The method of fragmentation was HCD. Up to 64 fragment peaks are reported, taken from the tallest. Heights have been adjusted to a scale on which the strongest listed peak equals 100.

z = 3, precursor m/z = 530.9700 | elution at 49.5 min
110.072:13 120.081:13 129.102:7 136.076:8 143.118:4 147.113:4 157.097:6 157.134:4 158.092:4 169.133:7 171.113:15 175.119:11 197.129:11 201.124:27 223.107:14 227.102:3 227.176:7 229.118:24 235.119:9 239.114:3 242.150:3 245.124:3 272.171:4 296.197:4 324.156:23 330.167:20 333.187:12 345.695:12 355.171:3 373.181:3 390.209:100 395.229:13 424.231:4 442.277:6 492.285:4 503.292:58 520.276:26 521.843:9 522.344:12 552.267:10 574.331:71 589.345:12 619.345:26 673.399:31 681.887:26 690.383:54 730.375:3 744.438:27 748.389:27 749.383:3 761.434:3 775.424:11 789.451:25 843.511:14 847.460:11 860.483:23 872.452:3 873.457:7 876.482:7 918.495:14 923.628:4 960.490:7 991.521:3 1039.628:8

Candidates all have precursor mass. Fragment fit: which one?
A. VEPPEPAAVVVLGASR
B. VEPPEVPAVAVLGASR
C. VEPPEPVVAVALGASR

Best fit: C
Matched b and y fragment ions: 8 for A, 12 for B and 15 for C.

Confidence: good, 90%
Peak annotations:
| m/z | ion |
|---|---|
| 175.119 | y(1) |
| 333.187 | y(3) |
| 390.209 | y(4) |
| 503.292 | y(5) |
| 574.331 | y(6) |
| 673.399 | y(7) |
| 744.438 | y(8) |
| 843.511 | y(9) |
| 1039.628 | y(11) |
| 681.887 | y(14)++ |
| 229.118 | b(2) |
| 552.267 | b(5) |
| 748.389 | b(7) |
| 847.460 | b(8) |
| 918.495 | b(9) |
| 158.092 | y(1)-NH3 |
| 245.124 | y(2)-NH3 |
| 373.181 | y(4)-NH3 |
| 730.375 | b(7)-H2O |
| 201.124 | a(2) |
| 143.118 | VA-CO internal |
| 169.133 | PV-CO internal |
| 171.113 | VA internal |
| 197.129 | PV internal |
| 227.102 | EP internal |
| 242.150 | AVA internal |
| 296.197 | PVV internal |
| 324.156 | EPP internal |
| 520.276 | PPEPV internal |
| 619.345 | PPEPVV internal |